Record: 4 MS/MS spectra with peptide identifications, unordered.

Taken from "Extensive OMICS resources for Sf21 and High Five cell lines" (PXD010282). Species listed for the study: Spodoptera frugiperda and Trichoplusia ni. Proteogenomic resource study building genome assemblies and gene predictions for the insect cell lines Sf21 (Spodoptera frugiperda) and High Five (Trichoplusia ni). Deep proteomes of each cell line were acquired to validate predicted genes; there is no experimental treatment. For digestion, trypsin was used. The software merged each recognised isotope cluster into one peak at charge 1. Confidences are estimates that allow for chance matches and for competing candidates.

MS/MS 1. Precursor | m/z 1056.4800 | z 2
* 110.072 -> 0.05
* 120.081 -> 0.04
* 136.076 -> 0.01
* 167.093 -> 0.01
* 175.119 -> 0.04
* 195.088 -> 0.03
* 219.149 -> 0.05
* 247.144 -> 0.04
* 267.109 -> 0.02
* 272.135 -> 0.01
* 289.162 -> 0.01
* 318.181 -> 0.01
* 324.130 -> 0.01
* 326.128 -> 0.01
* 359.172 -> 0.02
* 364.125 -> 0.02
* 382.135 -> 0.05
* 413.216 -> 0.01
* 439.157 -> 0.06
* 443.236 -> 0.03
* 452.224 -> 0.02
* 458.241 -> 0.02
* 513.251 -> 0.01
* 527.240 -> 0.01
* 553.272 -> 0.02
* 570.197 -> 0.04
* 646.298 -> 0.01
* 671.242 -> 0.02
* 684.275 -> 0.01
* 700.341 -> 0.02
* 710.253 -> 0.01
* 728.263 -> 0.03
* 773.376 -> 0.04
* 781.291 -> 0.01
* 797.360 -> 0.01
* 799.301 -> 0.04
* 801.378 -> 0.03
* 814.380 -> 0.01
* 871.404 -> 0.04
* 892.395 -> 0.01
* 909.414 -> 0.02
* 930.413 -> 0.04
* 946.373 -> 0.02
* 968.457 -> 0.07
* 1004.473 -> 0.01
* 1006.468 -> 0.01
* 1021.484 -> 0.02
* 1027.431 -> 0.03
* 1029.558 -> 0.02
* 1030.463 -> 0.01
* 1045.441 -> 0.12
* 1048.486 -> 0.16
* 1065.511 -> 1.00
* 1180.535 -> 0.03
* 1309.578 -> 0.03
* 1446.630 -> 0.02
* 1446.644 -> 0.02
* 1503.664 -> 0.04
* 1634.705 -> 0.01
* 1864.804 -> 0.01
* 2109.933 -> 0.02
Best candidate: VFAGTMGHEDPPGNFTYNR at M+2
Probability correct: 99%
Other candidates: -
Calculated mass: 2108.9374 Da; Explained intensity: 85%; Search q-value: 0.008; Protein match: Regucalcin (LOC118276390, A0A9R0EQB1); Order taken from the database: V1-F2, G4-T5
Interpreted peaks:
* 110.072 -> 0.05 = imm(H)
* 120.081 -> 0.04 = imm(F)
* 136.076 -> 0.01 = imm(Y)
* 167.093 -> 0.01 = int(GH-CO)
* 175.119 -> 0.04 = y1
* 195.088 -> 0.03 = int(GH)
* 219.149 -> 0.05 = a2
* 247.144 -> 0.04 = b2
* 267.109 -> 0.02 = int(HE)
* 272.135 -> 0.01 = y2-NH3
* 289.162 -> 0.01 = y2
* 318.181 -> 0.01 = b3
* 324.130 -> 0.01 = int(GHE)
* 326.128 -> 0.01 = int(MGH)
* 359.172 -> 0.02 = ?
* 364.125 -> 0.02 = int(HED-H2O)
* 382.135 -> 0.05 = int(HED)
* 413.216 -> 0.01 = ?
* 439.157 -> 0.06 = int(GHED)
* 443.236 -> 0.03 = ?
* 452.224 -> 0.02 = y3
* 458.241 -> 0.02 = b5-H2O
* 513.251 -> 0.01 = int(PPGNF)
* 527.240 -> 0.01 = ?
* 553.272 -> 0.02 = y4
* 570.197 -> 0.04 = ?
* 646.298 -> 0.01 = b7-H2O
* 671.242 -> 0.02 = ?
* 684.275 -> 0.01 = ?
* 700.341 -> 0.02 = y5
* 710.253 -> 0.01 = ?
* 728.263 -> 0.03 = ?
* 773.376 -> 0.04 = a8
* 781.291 -> 0.01 = ?
* 797.360 -> 0.01 = y6-NH3
* 799.301 -> 0.04 = ?
* 801.378 -> 0.03 = b8
* 814.380 -> 0.01 = y6
* 871.404 -> 0.04 = y7
* 892.395 -> 0.01 = ?
* 909.414 -> 0.02 = ?
* 930.413 -> 0.04 = b9
* 946.373 -> 0.02 = ?
* 968.457 -> 0.07 = y8
* 1004.473 -> 0.01 = ?
* 1006.468 -> 0.01 = ?
* 1021.484 -> 0.02 = ?
* 1027.431 -> 0.03 = b10-H2O
* 1029.558 -> 0.02 = ?
* 1030.463 -> 0.01 = ?
* 1045.441 -> 0.12 = b10
* 1048.486 -> 0.16 = y9-NH3
* 1065.511 -> 1.00 = y9
* 1180.535 -> 0.03 = y10
* 1309.578 -> 0.03 = y11
* 1446.630 -> 0.02 = ?
* 1446.644 -> 0.02 = y12
* 1503.664 -> 0.04 = y13
* 1634.705 -> 0.01 = y14
* 1864.804 -> 0.01 = ?
* 2109.933 -> 0.02 = precursor

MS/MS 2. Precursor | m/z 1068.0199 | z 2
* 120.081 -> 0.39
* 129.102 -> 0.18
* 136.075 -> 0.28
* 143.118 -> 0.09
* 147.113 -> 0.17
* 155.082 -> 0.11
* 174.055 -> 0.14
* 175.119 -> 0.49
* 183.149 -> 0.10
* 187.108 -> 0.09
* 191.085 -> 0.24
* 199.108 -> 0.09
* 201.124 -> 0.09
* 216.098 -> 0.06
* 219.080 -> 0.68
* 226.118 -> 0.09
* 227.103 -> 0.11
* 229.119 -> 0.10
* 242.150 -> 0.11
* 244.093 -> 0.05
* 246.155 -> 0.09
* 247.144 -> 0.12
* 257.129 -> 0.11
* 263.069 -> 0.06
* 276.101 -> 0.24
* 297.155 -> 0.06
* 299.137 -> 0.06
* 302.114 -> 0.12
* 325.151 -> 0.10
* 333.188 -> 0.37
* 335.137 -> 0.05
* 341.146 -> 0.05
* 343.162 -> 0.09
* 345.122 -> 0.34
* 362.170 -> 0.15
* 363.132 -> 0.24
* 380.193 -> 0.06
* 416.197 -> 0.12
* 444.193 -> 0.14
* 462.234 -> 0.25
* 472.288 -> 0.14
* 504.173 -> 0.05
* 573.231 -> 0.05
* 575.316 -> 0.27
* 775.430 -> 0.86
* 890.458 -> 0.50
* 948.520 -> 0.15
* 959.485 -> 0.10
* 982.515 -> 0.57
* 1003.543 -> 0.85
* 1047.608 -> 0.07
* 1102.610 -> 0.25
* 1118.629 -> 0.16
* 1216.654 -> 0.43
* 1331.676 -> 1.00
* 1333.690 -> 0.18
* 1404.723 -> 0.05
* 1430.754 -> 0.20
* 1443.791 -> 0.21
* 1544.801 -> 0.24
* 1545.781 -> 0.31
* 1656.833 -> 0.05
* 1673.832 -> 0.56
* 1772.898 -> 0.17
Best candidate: M[Oxidation]AGSVENVN[Deamidated]NVLDSLLESAR
Probability correct: 98%
Other candidates: -
Calculated mass: 2134.0212 Da; Explained intensity: 65%; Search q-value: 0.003; Order taken from the database: M1-A2, V5-E6, S14-L15
Interpreted peaks:
* 120.081 -> 0.39 = ?
* 129.102 -> 0.18 = ?
* 136.075 -> 0.28 = ?
* 143.118 -> 0.09 = ?
* 147.113 -> 0.17 = ?
* 155.082 -> 0.11 = b2-CH4SO
* 174.055 -> 0.14 = ?
* 175.119 -> 0.49 = y1
* 183.149 -> 0.10 = ?
* 187.108 -> 0.09 = int(SV)
* 191.085 -> 0.24 = a2
* 199.108 -> 0.09 = ?
* 201.124 -> 0.09 = int(SL)
* 216.098 -> 0.06 = int(AGS)
* 219.080 -> 0.68 = b2
* 226.118 -> 0.09 = ?
* 227.103 -> 0.11 = ?
* 229.119 -> 0.10 = int(VE)
* 242.150 -> 0.11 = ?
* 244.093 -> 0.05 = int(EN)
* 246.155 -> 0.09 = y2
* 247.144 -> 0.12 = ?
* 257.129 -> 0.11 = ?
* 263.069 -> 0.06 = ?
* 276.101 -> 0.24 = b3
* 297.155 -> 0.06 = ?
* 299.137 -> 0.06 = b4-CH4SO
* 302.114 -> 0.12 = ?
* 325.151 -> 0.10 = int(VEN-H2O)
* 333.188 -> 0.37 = y3
* 335.137 -> 0.05 = a4
* 341.146 -> 0.05 = ?
* 343.162 -> 0.09 = int(VEN)
* 345.122 -> 0.34 = b4-H2O
* 362.170 -> 0.15 = ?
* 363.132 -> 0.24 = b4
* 380.193 -> 0.06 = ?
* 416.197 -> 0.12 = ?
* 444.193 -> 0.14 = b5-H2O
* 462.234 -> 0.25 = y4
* 472.288 -> 0.14 = ?
* 504.173 -> 0.05 = ?
* 573.231 -> 0.05 = b6-H2O
* 575.316 -> 0.27 = y5
* 775.430 -> 0.86 = y7
* 890.458 -> 0.50 = y8
* 948.520 -> 0.15 = ?
* 959.485 -> 0.10 = ?
* 982.515 -> 0.57 = ?
* 1003.543 -> 0.85 = y9
* 1047.608 -> 0.07 = ?
* 1102.610 -> 0.25 = y10
* 1118.629 -> 0.16 = ?
* 1216.654 -> 0.43 = y11
* 1331.676 -> 1.00 = y12
* 1333.690 -> 0.18 = ?
* 1404.723 -> 0.05 = ?
* 1430.754 -> 0.20 = y13
* 1443.791 -> 0.21 = ?
* 1544.801 -> 0.24 = y14
* 1545.781 -> 0.31 = y14 isotope
* 1656.833 -> 0.05 = ?
* 1673.832 -> 0.56 = ?
* 1772.898 -> 0.17 = y16

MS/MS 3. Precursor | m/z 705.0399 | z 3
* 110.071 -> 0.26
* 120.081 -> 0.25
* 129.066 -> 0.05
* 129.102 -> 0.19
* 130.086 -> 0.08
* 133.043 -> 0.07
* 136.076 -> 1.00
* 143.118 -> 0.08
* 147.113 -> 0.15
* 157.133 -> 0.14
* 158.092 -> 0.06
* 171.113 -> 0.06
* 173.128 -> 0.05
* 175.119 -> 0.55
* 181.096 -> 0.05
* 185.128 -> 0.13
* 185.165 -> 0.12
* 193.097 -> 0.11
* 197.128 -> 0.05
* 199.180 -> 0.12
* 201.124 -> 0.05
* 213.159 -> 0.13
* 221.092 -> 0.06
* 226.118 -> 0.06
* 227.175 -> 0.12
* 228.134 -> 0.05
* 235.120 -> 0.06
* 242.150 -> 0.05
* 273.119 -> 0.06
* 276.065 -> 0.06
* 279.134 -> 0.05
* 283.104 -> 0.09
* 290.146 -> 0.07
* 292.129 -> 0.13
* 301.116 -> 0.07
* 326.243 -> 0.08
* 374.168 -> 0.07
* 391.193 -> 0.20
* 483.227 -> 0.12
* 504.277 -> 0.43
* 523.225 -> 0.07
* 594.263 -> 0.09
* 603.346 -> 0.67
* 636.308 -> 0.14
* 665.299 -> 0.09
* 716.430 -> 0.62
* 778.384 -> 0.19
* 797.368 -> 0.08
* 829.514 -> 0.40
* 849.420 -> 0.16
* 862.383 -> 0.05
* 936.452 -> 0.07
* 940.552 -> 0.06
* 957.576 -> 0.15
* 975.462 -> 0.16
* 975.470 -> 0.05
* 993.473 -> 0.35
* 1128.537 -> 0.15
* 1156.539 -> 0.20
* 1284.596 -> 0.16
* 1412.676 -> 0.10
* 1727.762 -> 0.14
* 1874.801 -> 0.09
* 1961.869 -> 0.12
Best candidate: IAGDAHAAAASGYQLLVLTDR
Probability correct: 99%
Other candidates: -
Calculated mass: 2112.0964 Da; Explained intensity: 75%; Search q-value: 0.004; Order taken from the database: I1-A2, D4-A7
Interpreted peaks:
* 110.071 -> 0.26 = imm(H)
* 120.081 -> 0.25 = ?
* 129.066 -> 0.05 = int(AG)
* 129.102 -> 0.19 = ?
* 130.086 -> 0.08 = ?
* 133.043 -> 0.07 = ?
* 136.076 -> 1.00 = imm(Y)
* 143.118 -> 0.08 = ?
* 147.113 -> 0.15 = ?
* 157.133 -> 0.14 = a2
* 158.092 -> 0.06 = y1-NH3
* 171.113 -> 0.06 = ?
* 173.128 -> 0.05 = ?
* 175.119 -> 0.55 = y1
* 181.096 -> 0.05 = ?
* 185.128 -> 0.13 = b2
* 185.165 -> 0.12 = int(LV-CO)
* 193.097 -> 0.11 = int(GY-CO)
* 197.128 -> 0.05 = ?
* 199.180 -> 0.12 = int(LL-CO)
* 201.124 -> 0.05 = ?
* 213.159 -> 0.13 = int(LV)
* 221.092 -> 0.06 = int(GY)
* 226.118 -> 0.06 = ?
* 227.175 -> 0.12 = int(LL)
* 228.134 -> 0.05 = ?
* 235.120 -> 0.06 = ?
* 242.150 -> 0.05 = b3
* 273.119 -> 0.06 = y2-NH3
* 276.065 -> 0.06 = ?
* 279.134 -> 0.05 = ?
* 283.104 -> 0.09 = ?
* 290.146 -> 0.07 = y2
* 292.129 -> 0.13 = int(YQ)
* 301.116 -> 0.07 = ?
* 326.243 -> 0.08 = int(LLV)
* 374.168 -> 0.07 = y3-NH3
* 391.193 -> 0.20 = y3
* 483.227 -> 0.12 = ?
* 504.277 -> 0.43 = y4
* 523.225 -> 0.07 = ?
* 594.263 -> 0.09 = ?
* 603.346 -> 0.67 = y5
* 636.308 -> 0.14 = b7
* 665.299 -> 0.09 = ?
* 716.430 -> 0.62 = y6
* 778.384 -> 0.19 = b9
* 797.368 -> 0.08 = ?
* 829.514 -> 0.40 = y7
* 849.420 -> 0.16 = b10
* 862.383 -> 0.05 = ?
* 936.452 -> 0.07 = b11
* 940.552 -> 0.06 = y8-NH3
* 957.576 -> 0.15 = y8
* 975.462 -> 0.16 = b12-H2O
* 975.470 -> 0.05 = ?
* 993.473 -> 0.35 = b12
* 1128.537 -> 0.15 = a13
* 1156.539 -> 0.20 = b13
* 1284.596 -> 0.16 = b14
* 1412.676 -> 0.10 = ?
* 1727.762 -> 0.14 = ?
* 1874.801 -> 0.09 = ?
* 1961.869 -> 0.12 = ?

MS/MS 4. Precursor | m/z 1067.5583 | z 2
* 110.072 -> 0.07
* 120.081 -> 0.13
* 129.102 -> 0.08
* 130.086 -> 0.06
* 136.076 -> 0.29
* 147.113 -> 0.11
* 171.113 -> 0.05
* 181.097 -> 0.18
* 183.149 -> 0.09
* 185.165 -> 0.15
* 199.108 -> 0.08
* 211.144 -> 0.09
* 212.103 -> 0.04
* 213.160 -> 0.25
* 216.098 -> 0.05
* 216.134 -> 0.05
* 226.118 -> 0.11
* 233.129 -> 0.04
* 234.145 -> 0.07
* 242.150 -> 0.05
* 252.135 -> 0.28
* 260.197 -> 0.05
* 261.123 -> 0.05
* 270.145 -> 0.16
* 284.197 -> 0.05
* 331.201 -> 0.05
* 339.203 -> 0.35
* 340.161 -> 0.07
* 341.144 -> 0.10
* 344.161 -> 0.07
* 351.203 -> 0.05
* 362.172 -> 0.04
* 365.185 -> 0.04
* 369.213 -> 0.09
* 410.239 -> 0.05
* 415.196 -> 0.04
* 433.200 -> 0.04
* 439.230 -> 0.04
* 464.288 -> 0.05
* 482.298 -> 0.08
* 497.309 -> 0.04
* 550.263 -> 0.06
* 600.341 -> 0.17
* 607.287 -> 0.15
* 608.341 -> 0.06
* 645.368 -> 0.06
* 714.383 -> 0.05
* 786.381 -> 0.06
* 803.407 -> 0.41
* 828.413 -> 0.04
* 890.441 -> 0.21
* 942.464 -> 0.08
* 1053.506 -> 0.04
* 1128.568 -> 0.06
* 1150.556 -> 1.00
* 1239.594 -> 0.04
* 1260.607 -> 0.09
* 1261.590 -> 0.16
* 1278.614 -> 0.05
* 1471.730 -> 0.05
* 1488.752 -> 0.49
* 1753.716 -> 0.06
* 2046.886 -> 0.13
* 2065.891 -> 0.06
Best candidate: VLYPTAPLQPYSPVGGQMSK at M+1
Probability correct: 99%
Other candidates: -
Calculated mass: 2132.0976 Da; Explained intensity: 76%; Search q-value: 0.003; Order taken from the database: V1-L2, Y3-A6, P7-L8, P13-V14, G16-Q17
Interpreted peaks:
* 110.072 -> 0.07 = ?
* 120.081 -> 0.13 = ?
* 129.102 -> 0.08 = y1-H2O
* 130.086 -> 0.06 = y1-NH3
* 136.076 -> 0.29 = imm(Y)
* 147.113 -> 0.11 = y1
* 171.113 -> 0.05 = int(PT-CO)
* 181.097 -> 0.18 = int(PT-H2O)
* 183.149 -> 0.09 = int(PL-CO)
* 185.165 -> 0.15 = a2
* 199.108 -> 0.08 = int(PT)
* 211.144 -> 0.09 = int(PL)
* 212.103 -> 0.04 = ?
* 213.160 -> 0.25 = b2
* 216.098 -> 0.05 = ?
* 216.134 -> 0.05 = y2-H2O
* 226.118 -> 0.11 = int(QP)
* 233.129 -> 0.04 = int(YP-CO)
* 234.145 -> 0.07 = y2
* 242.150 -> 0.05 = int(LQ)
* 252.135 -> 0.28 = int(PTA-H2O)
* 260.197 -> 0.05 = ?
* 261.123 -> 0.05 = int(YP)
* 270.145 -> 0.16 = int(PTA)
* 284.197 -> 0.05 = ?
* 331.201 -> 0.05 = ?
* 339.203 -> 0.35 = int(PLQ)
* 340.161 -> 0.07 = ?
* 341.144 -> 0.10 = ?
* 344.161 -> 0.07 = int(YPT-H2O)
* 351.203 -> 0.05 = ?
* 362.172 -> 0.04 = int(YPT)
* 365.185 -> 0.04 = y3
* 369.213 -> 0.09 = ?
* 410.239 -> 0.05 = int(APLQ)
* 415.196 -> 0.04 = ?
* 433.200 -> 0.04 = ?
* 439.230 -> 0.04 = int(PVGGQ)
* 464.288 -> 0.05 = ?
* 482.298 -> 0.08 = ?
* 497.309 -> 0.04 = ?
* 550.263 -> 0.06 = y5
* 600.341 -> 0.17 = ?
* 607.287 -> 0.15 = y6
* 608.341 -> 0.06 = int(PTAPLQ)
* 645.368 -> 0.06 = ?
* 714.383 -> 0.05 = ?
* 786.381 -> 0.06 = y8-NH3
* 803.407 -> 0.41 = y8
* 828.413 -> 0.04 = ?
* 890.441 -> 0.21 = y9
* 942.464 -> 0.08 = ?
* 1053.506 -> 0.04 = y10
* 1128.568 -> 0.06 = ?
* 1150.556 -> 1.00 = y11
* 1239.594 -> 0.04 = ?
* 1260.607 -> 0.09 = y12-H2O
* 1261.590 -> 0.16 = y12-NH3
* 1278.614 -> 0.05 = y12
* 1471.730 -> 0.05 = y14-NH3
* 1488.752 -> 0.49 = y14
* 1753.716 -> 0.06 = ?
* 2046.886 -> 0.13 = ?
* 2065.891 -> 0.06 = ?